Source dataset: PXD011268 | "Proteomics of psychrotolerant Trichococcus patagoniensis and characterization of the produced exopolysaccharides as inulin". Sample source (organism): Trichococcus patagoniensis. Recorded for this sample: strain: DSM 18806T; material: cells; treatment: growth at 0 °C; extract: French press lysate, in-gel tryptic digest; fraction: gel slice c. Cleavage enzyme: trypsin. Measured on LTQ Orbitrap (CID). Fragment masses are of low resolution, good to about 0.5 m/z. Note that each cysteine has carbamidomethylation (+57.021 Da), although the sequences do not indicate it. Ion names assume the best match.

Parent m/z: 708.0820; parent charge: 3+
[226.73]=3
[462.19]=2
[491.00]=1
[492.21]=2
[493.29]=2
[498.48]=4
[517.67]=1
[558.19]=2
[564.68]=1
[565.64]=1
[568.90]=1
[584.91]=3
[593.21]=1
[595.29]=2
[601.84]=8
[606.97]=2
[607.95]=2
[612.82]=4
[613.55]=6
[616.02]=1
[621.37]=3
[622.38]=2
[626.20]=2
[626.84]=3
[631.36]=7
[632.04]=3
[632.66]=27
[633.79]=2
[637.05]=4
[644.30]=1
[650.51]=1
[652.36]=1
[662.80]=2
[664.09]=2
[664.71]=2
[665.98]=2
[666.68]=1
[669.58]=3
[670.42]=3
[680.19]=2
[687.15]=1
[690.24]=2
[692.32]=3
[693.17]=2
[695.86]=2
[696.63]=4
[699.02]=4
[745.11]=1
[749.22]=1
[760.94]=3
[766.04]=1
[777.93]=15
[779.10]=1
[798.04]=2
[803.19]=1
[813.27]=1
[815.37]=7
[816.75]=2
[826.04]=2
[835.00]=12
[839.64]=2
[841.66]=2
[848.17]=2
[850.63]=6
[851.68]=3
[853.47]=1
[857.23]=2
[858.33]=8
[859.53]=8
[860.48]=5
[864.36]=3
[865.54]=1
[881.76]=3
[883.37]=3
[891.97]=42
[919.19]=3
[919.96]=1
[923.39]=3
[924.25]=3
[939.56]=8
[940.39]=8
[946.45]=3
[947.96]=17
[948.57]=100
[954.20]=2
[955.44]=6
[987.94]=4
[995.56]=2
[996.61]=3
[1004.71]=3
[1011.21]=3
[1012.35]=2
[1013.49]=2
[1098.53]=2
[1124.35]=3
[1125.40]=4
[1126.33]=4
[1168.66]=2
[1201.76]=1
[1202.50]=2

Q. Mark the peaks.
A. y15^2 (777.93); y16^2 +N (835.00); y17^2 +N (891.97); y18^2 +I (948.57); y18^3 (632.66); b15^2 (760.94); y18-H2O^2 (939.56)

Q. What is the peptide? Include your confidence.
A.
1. LIINNGNAVDIGQVVIVDKK: very high

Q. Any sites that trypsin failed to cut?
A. 1 in total, after K19.